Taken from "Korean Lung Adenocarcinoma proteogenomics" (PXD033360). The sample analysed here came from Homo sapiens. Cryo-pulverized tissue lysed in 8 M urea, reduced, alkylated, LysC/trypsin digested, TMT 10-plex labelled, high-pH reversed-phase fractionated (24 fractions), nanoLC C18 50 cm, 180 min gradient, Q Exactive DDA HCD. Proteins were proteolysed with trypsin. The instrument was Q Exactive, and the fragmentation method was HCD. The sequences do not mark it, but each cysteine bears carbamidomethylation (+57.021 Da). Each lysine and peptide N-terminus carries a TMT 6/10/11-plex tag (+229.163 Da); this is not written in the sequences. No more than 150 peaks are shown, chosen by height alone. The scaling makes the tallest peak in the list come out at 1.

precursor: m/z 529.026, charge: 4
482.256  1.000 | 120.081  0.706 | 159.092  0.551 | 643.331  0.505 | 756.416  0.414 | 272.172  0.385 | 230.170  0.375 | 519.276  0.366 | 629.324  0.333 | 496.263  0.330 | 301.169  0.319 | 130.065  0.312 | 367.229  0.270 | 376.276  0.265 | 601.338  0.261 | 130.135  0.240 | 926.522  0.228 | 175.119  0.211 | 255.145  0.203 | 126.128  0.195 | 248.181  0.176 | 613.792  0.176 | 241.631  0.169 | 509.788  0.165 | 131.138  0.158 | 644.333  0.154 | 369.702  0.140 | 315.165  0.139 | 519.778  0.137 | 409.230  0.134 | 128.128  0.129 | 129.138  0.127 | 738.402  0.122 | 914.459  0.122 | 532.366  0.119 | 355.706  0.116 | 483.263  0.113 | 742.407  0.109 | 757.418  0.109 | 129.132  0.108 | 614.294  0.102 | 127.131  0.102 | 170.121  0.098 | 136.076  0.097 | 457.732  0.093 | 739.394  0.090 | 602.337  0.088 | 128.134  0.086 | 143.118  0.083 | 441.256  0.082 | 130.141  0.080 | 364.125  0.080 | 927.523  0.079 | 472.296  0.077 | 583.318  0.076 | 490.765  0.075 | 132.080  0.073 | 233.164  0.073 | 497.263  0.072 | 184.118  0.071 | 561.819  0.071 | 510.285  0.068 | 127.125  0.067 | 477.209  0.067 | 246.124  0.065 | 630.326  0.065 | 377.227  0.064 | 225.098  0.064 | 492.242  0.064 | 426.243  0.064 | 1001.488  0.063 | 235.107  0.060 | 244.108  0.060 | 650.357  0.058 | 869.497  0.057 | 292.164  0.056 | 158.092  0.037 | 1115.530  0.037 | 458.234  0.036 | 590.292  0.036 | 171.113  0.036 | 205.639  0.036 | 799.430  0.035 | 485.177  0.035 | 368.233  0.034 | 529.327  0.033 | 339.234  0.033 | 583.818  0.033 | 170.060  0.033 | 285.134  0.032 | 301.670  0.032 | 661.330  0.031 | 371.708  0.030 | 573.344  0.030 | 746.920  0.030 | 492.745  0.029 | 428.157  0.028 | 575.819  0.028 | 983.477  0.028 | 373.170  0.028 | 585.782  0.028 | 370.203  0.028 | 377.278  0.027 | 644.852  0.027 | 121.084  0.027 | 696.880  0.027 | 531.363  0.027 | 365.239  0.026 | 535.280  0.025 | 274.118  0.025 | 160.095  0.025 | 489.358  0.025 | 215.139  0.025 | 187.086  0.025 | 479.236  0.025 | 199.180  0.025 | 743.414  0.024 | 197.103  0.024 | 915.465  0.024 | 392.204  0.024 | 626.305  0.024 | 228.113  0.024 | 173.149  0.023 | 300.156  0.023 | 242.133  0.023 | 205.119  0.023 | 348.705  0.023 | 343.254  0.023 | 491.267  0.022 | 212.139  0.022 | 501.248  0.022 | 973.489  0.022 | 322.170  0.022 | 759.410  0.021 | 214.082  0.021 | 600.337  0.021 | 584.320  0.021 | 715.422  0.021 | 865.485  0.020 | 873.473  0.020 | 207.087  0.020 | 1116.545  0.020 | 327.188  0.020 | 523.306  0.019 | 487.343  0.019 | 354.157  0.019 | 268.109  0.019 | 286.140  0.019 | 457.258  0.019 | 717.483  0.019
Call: HDFLGDSWGILFSHPR
Certainty: almost certain, 99%
Formula: C96[13C]4H142N25[15N]O25
Calculated mass: 2112.0744 Da
Explained intensity: 69%
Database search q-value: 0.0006
From protein: Peroxiredoxin-6 (PRDX6, P30041)
Position in protein: 26-41
Observed mass: 2112.075 Da
Cleavage: one end was not made by the enzyme
Assigned peaks:
F immonium: 120.081
F immonium+i: 121.084
reporter ion: 126.128
reporter ion: 127.125
reporter ion: 127.131
reporter ion: 128.128
reporter ion: 128.134
reporter ion: 129.132
reporter ion: 129.138
reporter ion: 130.135
reporter ion: 130.141
reporter ion: 131.138
LG-28 internal: 143.118
y1-17: 158.092
W immonium: 159.092
W immonium+i: 160.095
LG internal: 171.113
y1: 175.119
b1(2+): 184.118
SH-28 internal: 197.103
y3(2+): 205.119
SH-18 internal: 207.087
SH internal: 225.098
tag ion: 230.170
FS internal: 235.107
b2(2+): 241.631
b2(2+)+i: 242.133
WG internal: 244.108
SW-28 internal: 246.124
y2-17: 255.145
y2: 272.172
SW internal: 274.118
LGD internal: 286.140
b3(2+): 315.165
y5(2+): 322.170
a1: 339.234
b1: 367.229
b1+i: 368.233
y6-18(2+): 369.702
y6-18(2+)+i: 370.203
b4(2+): 371.708
LGDS internal: 373.170
y3-17: 392.204
y3: 409.230
y7-18(2+): 426.243
b6(2+): 457.732
b6(2+)+i: 458.234
y4-17: 479.236
b2: 482.256
b2+i: 483.263
b7-18(2+): 492.242
b7-18(2+)+i: 492.745
y4: 496.263
y4+i: 497.263
b7(2+): 501.248
b9-18(2+): 613.792
b9-18(2+)+i: 614.294
y5-17: 626.305
b3: 629.324
b3+i: 630.326
y5: 643.331
y5+i: 644.333
y6-18: 738.402
y6-17: 739.394
b4: 742.407
b4+i: 743.414
y6: 756.416
y6+i: 757.418
b5: 799.430
y7: 869.497
b6: 914.459
b6+i: 915.465
y8: 926.522
y8+i: 927.523
a7: 973.489
b7-18: 983.477
b7: 1001.488